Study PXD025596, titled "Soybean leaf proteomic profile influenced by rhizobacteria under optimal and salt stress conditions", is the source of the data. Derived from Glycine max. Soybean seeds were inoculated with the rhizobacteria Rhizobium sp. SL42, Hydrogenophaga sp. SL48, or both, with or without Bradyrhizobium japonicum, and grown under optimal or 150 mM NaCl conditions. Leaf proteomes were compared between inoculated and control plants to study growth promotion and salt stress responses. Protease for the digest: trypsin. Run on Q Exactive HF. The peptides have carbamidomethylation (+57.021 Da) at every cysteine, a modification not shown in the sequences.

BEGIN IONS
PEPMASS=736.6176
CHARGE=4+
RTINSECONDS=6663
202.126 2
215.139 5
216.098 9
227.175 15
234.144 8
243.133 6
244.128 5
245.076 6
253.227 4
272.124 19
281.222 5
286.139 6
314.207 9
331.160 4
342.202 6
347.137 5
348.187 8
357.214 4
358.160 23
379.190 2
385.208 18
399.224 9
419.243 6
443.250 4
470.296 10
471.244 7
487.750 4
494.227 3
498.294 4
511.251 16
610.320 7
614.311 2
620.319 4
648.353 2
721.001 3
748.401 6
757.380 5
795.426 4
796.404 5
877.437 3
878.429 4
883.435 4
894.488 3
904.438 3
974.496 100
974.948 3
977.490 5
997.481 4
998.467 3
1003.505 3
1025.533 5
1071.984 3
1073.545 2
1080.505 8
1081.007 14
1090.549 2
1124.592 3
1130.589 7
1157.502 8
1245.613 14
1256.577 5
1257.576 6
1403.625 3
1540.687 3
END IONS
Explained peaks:
| m/z | ion |
|---|---|
| 234.144 | y2 +SK |
| 348.187 | y3 +N |
| 511.251 | y4 +Y |
| 610.320 | y5 +V |
| 796.404 | y6 +W |
| 883.435 | y7 +S |
| 997.481 | y8 +N |
| 1157.502 | y9 +C |
| 1256.577 | y10 +V |
| 1403.625 | y11 +F |
| 1540.687 | y12 +H |
| 974.948 | y16^2+ |
| 1080.505 | y18^2+ +PN |
| 877.437 | y22^3+ |
| 314.207 | b3 +SLI |
| 331.160 | y3-NH3 |
| 494.227 | y4-NH3 |
| 1071.984 | y18-NH3^2+ |
| 358.160 | LED internal |
| 471.244 | ILED internal |
| 620.319 | PNHGTI internal |
| 1081.007 | y18^2+ iso1 |
| 1257.576 | y10 iso1 |
Top candidate: SLILEDIPNHGTIHFVCNSWVYNSK (prob. 99%)
Chemical formula: C133H199N35O39S
Theoretical neutral mass: 2942.4385 Da
Matched intensity: 32%
Bonds covered: 14 of 24
Order taken from the database: S1-I3, L4-I7, P8-N9, H10-I13, S24-K25
Probable second peptide in the scan: LIDGVPETLDMLR, charge 2, m/z 736.40; its peaks: b2 227.175, b3 342.202, b4 399.224, y3 419.243, b5 498.294, y6 748.401, y8 974.496, y10 1130.589, y11 1245.613